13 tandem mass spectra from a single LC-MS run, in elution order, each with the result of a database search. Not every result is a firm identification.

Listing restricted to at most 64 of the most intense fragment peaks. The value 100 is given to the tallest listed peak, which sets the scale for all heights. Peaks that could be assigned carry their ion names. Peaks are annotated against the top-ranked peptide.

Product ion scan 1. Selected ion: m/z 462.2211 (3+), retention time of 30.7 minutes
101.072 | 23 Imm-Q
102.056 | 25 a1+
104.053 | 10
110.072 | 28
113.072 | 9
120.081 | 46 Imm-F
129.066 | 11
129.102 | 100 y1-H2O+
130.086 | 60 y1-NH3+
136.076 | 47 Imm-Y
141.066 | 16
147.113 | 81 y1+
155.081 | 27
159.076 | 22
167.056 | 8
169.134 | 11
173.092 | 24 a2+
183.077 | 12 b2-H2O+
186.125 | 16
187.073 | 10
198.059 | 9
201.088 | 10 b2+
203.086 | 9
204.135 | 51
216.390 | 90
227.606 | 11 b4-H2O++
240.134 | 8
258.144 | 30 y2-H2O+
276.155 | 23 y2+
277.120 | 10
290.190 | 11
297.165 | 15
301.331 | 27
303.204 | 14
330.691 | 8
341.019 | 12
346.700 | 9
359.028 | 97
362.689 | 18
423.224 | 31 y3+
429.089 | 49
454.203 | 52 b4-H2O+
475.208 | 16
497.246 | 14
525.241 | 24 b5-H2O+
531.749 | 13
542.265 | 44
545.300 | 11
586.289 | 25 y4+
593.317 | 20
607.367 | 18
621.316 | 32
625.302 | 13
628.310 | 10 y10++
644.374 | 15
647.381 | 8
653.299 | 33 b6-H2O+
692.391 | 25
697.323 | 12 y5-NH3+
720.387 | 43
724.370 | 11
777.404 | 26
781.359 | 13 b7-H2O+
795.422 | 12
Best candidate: EADRAQQYFEK
Certainty: 98%
Modifications: none; Elemental formula: C60H89N17O21; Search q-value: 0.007; Source protein: Formin-binding protein 1 (Fnbp1, Q80TY0); Residues: 147-157; Residues the ladder does not order: D3-Q7

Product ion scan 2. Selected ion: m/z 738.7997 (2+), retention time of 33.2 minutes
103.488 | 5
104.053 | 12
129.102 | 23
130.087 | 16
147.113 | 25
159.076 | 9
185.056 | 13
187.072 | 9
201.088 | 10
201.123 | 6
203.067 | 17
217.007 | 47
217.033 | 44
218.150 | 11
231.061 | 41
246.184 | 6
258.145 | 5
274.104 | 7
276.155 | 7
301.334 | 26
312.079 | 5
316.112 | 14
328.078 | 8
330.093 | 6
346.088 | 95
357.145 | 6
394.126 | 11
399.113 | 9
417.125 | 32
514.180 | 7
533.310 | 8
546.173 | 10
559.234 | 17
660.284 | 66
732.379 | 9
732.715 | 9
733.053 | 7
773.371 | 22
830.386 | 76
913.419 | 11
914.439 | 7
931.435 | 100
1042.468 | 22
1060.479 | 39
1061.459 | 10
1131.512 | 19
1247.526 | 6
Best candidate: no reliable match

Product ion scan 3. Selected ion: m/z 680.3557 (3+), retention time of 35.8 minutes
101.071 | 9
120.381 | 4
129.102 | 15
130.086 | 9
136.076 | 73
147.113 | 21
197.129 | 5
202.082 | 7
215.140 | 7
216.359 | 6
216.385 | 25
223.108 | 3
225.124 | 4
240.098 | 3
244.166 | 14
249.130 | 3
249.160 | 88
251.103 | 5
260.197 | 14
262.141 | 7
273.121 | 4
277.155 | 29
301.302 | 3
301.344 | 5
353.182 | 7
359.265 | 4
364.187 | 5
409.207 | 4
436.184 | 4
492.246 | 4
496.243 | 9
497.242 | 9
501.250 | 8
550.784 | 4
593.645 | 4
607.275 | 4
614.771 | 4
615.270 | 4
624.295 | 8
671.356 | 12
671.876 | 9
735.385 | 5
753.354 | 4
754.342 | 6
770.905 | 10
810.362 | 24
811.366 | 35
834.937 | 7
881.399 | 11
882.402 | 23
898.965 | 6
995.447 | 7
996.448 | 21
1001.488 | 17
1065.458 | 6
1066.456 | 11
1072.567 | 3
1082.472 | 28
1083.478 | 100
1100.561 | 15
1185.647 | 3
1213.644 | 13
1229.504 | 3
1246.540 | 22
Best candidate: unidentified

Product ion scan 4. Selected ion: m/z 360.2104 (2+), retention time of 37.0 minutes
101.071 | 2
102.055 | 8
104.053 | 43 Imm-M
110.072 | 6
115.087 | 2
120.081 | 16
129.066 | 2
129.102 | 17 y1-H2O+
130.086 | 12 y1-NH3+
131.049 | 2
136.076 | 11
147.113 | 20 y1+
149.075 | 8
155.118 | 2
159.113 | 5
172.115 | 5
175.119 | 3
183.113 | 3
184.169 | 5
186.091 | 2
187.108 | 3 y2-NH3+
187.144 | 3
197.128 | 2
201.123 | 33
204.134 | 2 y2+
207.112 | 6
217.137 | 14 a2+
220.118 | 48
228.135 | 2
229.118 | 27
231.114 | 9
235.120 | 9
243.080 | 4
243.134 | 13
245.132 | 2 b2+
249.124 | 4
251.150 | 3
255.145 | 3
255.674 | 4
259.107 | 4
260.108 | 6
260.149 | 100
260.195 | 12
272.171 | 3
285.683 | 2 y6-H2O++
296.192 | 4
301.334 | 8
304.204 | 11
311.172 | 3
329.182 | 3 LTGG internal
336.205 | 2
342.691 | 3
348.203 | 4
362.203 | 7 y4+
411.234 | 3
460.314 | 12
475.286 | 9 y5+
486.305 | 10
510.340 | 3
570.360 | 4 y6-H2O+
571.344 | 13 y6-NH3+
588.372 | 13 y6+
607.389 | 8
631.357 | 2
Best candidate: MLLTGGK
Certainty: 85%
Modifications: none; Elemental formula: C31H58N8O9S; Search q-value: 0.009; Source protein: Protein TANC2 (Tanc2, A2A690); Residues: 8-14; Residues the ladder does not order: T4-G5

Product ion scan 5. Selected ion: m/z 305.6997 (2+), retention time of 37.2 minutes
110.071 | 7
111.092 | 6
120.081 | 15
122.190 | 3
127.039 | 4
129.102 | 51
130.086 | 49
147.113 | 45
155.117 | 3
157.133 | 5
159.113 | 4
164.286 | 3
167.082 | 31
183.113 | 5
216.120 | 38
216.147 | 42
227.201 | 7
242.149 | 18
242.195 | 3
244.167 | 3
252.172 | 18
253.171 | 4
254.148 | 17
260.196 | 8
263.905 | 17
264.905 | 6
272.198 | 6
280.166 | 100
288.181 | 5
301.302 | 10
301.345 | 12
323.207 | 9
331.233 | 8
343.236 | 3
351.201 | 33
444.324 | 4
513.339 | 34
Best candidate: unknown

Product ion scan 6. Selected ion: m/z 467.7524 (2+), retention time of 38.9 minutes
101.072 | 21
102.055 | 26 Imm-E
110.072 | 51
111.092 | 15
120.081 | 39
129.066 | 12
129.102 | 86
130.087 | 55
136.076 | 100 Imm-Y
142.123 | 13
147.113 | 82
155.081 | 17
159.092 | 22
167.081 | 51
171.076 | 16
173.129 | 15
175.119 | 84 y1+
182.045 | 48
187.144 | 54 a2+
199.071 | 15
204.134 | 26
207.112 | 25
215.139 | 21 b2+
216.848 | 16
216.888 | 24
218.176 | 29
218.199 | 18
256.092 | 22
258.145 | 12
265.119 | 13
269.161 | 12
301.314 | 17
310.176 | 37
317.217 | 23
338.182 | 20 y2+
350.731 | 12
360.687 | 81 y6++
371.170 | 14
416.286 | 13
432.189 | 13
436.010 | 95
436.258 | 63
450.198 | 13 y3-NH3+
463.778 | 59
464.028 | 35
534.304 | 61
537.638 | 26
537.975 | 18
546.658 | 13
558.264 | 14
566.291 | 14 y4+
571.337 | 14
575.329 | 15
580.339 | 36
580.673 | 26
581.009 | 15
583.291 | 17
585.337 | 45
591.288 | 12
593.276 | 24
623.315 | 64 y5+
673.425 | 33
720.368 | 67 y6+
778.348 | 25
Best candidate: LTPGVEYR
Certainty: 80%

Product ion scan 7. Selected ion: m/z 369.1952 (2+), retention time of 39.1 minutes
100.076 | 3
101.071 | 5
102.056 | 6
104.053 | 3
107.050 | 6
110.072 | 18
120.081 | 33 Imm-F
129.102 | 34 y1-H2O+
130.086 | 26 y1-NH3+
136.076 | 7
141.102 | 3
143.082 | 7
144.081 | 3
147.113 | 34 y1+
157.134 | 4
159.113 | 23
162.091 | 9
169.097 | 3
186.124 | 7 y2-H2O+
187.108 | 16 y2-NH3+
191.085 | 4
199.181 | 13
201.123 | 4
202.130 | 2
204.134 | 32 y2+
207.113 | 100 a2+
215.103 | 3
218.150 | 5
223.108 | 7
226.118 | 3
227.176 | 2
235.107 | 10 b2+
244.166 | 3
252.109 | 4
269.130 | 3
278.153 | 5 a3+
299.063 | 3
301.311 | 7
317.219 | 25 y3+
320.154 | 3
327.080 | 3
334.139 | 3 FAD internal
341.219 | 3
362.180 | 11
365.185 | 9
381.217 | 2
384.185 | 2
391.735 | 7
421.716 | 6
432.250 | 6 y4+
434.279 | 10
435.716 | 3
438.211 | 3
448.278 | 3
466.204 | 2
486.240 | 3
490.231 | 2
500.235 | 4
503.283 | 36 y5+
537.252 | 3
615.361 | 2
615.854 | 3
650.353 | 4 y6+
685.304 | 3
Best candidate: SFADIGK
Certainty: 95%
Modifications: none; Elemental formula: C33H52N8O11; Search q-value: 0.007; Residues the ladder does not order: none

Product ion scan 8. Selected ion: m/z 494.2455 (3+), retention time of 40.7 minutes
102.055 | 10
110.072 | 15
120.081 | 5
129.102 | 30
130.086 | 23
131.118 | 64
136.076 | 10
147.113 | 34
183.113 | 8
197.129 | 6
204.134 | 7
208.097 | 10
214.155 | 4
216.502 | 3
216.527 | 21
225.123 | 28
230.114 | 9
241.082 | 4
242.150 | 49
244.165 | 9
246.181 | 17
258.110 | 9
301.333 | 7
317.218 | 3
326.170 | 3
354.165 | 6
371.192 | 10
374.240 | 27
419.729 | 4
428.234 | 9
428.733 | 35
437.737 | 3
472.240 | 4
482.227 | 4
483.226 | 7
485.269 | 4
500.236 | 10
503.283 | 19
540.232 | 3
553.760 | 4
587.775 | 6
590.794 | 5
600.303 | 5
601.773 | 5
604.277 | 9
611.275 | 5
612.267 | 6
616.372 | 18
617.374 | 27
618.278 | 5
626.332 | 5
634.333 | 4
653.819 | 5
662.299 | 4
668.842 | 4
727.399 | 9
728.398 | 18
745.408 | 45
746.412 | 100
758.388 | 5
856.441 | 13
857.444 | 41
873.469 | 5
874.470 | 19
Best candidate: unassigned

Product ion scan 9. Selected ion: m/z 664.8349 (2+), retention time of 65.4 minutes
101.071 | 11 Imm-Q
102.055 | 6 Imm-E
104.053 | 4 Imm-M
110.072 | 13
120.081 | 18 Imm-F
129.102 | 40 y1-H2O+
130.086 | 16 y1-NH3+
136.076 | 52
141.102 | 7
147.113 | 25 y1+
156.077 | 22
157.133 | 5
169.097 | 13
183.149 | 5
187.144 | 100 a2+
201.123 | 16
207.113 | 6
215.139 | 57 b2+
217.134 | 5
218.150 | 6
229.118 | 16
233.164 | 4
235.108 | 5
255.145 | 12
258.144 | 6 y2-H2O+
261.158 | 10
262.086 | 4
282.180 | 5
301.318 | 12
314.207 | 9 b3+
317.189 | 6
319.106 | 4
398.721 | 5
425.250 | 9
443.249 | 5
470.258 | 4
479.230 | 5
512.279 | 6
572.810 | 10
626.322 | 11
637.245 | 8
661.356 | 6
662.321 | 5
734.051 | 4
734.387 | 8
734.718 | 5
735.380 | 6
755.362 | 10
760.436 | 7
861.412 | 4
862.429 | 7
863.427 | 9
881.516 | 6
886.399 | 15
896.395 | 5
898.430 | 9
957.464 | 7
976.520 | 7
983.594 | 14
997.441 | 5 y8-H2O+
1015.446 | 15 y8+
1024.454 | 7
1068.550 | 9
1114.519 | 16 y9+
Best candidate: TLVM[Oxidation]LTQCFEK
Certainty: 30%

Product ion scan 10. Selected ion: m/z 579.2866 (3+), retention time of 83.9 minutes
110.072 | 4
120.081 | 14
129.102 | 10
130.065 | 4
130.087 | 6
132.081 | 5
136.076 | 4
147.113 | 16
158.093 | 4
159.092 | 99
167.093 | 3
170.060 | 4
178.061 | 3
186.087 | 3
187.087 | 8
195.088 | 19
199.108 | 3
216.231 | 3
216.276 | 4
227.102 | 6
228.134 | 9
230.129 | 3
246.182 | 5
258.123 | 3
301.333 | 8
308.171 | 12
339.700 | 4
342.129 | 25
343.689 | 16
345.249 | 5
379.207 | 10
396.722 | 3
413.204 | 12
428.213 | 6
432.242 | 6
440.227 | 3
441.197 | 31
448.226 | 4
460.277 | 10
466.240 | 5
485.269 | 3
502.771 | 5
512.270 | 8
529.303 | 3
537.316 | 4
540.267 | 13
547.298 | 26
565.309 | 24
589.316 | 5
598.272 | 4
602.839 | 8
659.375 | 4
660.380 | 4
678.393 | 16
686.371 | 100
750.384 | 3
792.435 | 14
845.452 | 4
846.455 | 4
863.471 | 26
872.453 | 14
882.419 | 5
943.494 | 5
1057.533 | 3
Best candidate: none found
Some peaks fit a peptide that may have been co-isolated: GHIASVLNAWPEDVVK (3+), giving y1+ 147.113, b2+ 195.088, y2+ 246.182, b3+ 308.171, y3+ 345.249, b4+ 379.207, y4+ 460.277, b5+ 466.240, b6+ 565.309, y5+ 589.316, b7+ 678.393, y6+ 686.371, b8+ 792.435, b9+ 863.471, y7+ 872.453, y8+ 943.494, y9+ 1057.533

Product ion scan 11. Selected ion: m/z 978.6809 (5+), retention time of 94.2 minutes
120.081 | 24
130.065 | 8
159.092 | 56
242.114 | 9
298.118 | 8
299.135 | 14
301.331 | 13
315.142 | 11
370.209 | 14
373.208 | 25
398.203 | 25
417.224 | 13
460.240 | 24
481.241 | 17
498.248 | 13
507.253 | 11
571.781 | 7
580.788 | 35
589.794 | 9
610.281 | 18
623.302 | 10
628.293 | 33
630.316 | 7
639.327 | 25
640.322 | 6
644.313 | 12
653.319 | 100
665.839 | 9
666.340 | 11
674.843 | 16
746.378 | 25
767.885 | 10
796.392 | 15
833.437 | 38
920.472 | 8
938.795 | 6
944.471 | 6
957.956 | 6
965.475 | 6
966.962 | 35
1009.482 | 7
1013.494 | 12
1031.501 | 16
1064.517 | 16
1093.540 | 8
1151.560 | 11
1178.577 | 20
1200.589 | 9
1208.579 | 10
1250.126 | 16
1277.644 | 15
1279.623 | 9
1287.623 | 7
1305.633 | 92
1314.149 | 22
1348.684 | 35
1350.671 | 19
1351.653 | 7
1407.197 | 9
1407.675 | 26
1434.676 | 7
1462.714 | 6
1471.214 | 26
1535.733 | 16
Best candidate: no confident match

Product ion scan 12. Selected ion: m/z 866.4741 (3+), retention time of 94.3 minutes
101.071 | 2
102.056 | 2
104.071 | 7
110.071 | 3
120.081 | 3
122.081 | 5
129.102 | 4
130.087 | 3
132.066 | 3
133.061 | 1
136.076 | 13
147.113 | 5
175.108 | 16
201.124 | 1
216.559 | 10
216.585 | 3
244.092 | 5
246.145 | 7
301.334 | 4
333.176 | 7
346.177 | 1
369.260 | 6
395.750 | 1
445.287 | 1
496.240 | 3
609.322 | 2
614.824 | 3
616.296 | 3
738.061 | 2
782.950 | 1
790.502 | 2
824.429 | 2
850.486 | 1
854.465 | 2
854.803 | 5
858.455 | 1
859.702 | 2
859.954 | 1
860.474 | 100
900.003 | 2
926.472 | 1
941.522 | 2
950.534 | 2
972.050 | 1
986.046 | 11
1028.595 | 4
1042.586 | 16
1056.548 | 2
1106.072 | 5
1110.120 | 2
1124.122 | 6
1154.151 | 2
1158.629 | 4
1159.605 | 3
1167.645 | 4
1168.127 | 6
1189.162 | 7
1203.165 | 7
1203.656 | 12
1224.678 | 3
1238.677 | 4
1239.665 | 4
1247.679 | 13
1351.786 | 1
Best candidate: no peptide assigned

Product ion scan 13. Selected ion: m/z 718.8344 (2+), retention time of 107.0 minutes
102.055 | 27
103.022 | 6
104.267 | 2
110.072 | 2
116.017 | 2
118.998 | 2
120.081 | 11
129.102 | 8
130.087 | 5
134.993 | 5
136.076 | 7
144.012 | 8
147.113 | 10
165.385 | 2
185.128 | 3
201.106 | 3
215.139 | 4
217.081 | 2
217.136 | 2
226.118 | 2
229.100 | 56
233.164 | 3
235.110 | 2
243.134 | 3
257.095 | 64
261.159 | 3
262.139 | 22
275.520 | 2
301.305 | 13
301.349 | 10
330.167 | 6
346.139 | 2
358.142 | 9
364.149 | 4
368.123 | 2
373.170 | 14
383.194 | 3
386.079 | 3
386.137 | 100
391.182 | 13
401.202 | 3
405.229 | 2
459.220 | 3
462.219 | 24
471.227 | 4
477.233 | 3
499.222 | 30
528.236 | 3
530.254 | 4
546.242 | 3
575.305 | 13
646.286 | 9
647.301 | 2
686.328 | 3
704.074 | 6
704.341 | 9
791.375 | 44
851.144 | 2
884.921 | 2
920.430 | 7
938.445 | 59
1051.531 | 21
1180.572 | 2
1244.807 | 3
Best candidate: none found

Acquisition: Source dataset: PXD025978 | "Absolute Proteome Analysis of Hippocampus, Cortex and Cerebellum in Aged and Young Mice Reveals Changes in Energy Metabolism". The material is from Mus musculus. Sample details: strain: C57BL/10J; extract: SDS lysate, MED FASP LysC and trypsin digest. Digested with trypsin. Setup: Q Exactive HF, HCD.